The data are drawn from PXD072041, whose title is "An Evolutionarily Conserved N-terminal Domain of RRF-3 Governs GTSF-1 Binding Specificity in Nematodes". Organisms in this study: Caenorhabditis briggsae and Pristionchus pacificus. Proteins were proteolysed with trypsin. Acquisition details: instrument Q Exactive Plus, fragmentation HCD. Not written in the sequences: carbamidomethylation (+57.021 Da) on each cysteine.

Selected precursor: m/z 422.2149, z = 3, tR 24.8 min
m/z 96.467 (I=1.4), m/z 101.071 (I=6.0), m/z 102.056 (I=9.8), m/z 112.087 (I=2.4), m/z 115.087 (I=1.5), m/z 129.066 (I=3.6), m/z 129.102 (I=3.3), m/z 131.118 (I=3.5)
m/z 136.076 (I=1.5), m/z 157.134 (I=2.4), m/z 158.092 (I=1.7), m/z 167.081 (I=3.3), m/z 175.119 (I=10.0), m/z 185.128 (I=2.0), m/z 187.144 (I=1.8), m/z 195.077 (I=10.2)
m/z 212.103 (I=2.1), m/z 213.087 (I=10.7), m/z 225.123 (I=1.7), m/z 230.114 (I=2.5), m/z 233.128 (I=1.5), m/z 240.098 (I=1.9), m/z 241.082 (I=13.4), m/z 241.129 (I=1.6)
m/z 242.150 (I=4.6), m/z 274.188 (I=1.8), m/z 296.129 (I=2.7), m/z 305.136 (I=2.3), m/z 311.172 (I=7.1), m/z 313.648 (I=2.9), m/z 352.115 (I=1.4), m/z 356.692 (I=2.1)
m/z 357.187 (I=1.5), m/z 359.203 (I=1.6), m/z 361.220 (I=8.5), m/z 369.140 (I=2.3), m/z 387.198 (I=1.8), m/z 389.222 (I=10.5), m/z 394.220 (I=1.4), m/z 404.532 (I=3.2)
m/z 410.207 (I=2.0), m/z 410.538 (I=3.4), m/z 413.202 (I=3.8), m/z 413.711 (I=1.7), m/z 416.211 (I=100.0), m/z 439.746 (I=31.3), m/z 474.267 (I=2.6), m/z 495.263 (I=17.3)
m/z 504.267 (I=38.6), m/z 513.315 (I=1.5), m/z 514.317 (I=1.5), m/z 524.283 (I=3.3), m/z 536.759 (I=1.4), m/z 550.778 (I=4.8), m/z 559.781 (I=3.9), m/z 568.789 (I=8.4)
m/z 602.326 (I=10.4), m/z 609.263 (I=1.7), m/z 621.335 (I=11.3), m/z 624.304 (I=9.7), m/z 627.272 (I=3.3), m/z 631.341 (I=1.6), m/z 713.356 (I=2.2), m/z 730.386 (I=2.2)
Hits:
1. QEETRPYSVR [99%]
Formula: C53H85N17O19
Error: +1.7 ppm
Intensity explained: 72%
Protein's organism: Pristionchus pacificus
Measured neutral mass: 1263.623 Da
Order not shown by the fragments: none
Identified fragments:
* 416.211 = parent-H2O^3
* 504.267 = y8^2
* 439.746 = y7^2
* 495.263 = y8-H2O^2
* 241.082 = b2-NH3
* 621.335 = y5
* 389.222 = y6^2
* 175.119 = y1
* 102.056 = imm(E)
* 361.220 = y3
* 568.789 = y9^2
* 311.172 = y5^2
* 101.071 = a1
* 559.781 = y9-H2O^2
* 627.272 = b5-NH3
* 524.283 = y4
* 313.648 = b5-H2O^2
* 230.114 = a2
* 112.087 = imm(R-NH3)
* 369.140 = b3-H2O
* 240.098 = b2-H2O
* 387.198 = ETR internal
* 274.188 = y2
* 158.092 = y1-NH3
* 136.076 = imm(Y)
* 536.759 = b9-H2O^2